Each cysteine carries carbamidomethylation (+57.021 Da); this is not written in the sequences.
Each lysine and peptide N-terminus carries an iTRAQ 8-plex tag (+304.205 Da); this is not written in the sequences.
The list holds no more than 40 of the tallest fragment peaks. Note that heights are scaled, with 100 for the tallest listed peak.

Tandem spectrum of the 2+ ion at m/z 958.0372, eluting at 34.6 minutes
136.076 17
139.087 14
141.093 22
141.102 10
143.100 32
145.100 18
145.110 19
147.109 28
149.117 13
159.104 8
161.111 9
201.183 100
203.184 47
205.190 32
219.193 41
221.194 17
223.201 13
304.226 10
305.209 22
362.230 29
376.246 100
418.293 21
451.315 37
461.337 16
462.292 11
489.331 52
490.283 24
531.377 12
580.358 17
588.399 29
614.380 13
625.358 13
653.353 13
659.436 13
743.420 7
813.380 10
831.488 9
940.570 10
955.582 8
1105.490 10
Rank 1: AIVAGDQNVEYK
Chance of being right: 0.99
PTMs: only the fixed ones; Elemental formula: C71[13C]14H139N21[15N]2O26; Cleavages seen: 8 of 11; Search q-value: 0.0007; Protein match: Four and a half LIM domains protein 1 (FHL1, Q13642); Protein positions: 107-118; Order taken from the database: G5-D6, Q7-V9
Annotation: 136.076 (imm(Y)), 305.209 (cleaved tag), 376.246 (b1), 451.315 (y1), 461.337 (a2), 489.331 (b2), 588.399 (b3), 614.380 (y2), 659.436 (b4), 743.420 (y3), 831.488 (b6)

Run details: The sample under study is from Homo sapiens. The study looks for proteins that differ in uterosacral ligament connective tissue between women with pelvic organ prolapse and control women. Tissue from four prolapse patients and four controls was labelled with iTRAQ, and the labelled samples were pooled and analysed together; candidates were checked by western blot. The digesting enzyme was trypsin. Which instrument? Q Exactive.